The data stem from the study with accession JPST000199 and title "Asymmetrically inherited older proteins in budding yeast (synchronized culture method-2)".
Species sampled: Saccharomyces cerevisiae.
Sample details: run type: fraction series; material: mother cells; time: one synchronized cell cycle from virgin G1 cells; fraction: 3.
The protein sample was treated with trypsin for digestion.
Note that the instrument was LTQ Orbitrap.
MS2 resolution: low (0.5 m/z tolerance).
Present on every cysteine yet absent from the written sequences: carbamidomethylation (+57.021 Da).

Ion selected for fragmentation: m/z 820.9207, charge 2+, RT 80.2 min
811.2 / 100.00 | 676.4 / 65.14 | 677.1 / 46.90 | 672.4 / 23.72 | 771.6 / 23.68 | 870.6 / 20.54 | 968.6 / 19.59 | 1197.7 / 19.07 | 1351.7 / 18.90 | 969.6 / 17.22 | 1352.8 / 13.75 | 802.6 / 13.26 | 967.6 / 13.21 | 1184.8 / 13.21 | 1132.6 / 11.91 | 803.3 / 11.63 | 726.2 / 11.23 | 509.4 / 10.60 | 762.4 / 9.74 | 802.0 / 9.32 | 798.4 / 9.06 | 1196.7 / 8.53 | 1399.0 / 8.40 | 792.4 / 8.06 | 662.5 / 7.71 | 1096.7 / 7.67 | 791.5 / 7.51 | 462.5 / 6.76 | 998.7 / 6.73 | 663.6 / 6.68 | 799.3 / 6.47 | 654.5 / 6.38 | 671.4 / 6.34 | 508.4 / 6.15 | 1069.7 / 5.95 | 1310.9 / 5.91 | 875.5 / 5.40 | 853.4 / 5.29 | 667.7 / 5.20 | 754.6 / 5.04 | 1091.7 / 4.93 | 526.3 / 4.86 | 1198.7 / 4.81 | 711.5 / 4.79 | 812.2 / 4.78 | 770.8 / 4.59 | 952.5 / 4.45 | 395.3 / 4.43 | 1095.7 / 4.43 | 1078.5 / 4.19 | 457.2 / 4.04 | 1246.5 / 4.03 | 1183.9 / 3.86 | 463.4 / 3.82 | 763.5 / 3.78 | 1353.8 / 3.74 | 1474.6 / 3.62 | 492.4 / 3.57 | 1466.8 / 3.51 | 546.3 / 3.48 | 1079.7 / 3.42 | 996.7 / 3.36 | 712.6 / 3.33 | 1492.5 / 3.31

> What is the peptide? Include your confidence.
NQDVDAQVVYNTLR[Label:13C(6)]
Confidence: very high, 99%

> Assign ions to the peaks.
672.4 → y5
771.6 → y6
870.6 → y7 or b8
1184.8 → y10
1132.6 → b10
509.4 → y4
1399.0 → y12
998.7 → y8
654.5 → y5-H2O
1069.7 → y9
853.4 → b8-NH3
952.5 → b9-NH3
395.3 → y3
457.2 → b4
492.4 → y4-NH3

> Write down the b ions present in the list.
b4 and b10.